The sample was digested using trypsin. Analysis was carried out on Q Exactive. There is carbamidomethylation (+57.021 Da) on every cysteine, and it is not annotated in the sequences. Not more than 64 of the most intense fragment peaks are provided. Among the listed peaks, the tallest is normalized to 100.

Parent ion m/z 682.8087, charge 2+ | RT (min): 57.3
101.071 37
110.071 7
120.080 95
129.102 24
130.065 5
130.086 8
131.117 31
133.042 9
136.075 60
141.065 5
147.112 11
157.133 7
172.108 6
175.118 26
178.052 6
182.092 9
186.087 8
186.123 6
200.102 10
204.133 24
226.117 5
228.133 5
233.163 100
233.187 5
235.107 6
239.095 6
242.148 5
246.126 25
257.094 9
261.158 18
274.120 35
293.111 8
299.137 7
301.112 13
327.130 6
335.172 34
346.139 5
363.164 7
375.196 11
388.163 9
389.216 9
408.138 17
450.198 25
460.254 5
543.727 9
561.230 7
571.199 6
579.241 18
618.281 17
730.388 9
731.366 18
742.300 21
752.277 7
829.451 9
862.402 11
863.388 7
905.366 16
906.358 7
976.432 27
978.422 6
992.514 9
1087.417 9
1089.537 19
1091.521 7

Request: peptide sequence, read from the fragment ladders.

The precursor at m/z 682.8087, charge 2+, has a neutral mass of 1363.603 Da.

Take water plus a proton (19.018) as the start and read the y series from the C-terminus:
y1 147.112: +128.094 = K
y2 204.133: +57.021 = G
y3 335.172: +131.039 = M
y4 450.198: +115.026 = D
y5 579.241: +129.043 = E
y6 742.300: +163.059 = Y
y7 905.366: +163.066 = Y
Final y -> MH+: 459.24 = unidentified residues

Reading from the N-terminal end, the b series starts at a proton (1.007):
b2 261.158: +260.151 = a gap that could be F + L/I
b3 389.216: +128.058 = Q
b4 460.254: +71.038 = A

Partial sequence: (260.151 Da)QAYYEDMGK.

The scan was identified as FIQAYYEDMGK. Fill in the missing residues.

FI accounts for the 260.151 gap (calc. 260.152).
Its calculated mass is 1363.612 Da, and the precursor gives 1363.603.

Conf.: 99%
Annotation: 101.071 imm(Q) | 120.080 imm(F) | 129.102 y(1)-18 | 130.086 y(1)-17 | 136.075 imm(Y) | 147.112 y(1) | 172.108 internal QA-28 | 186.123 y(2)-18 | 200.102 internal QA | 204.133 y(2) | 233.163 a(2) | 235.107 internal AY | 242.148 internal IQ | 261.158 b(2) | 293.111 internal YE | 299.137 internal YY-28 | 327.130 internal YY | 335.172 y(3) | 363.164 internal QAY | 389.216 b(3) | 408.138 internal YED | 450.198 y(4) | 460.254 b(4) | 543.727 y(9)-18^2 | 561.230 y(5)-18 | 571.199 internal YYED | 579.241 y(5) | 742.300 y(6) | 905.366 y(7)
Likely co-fragmented peptide: ICLNMINEAER (2+), giving 175.118 y(1) | 274.120 b(2) | 375.196 y(3) | 618.281 y(5) | 731.366 y(6) | 862.402 y(7)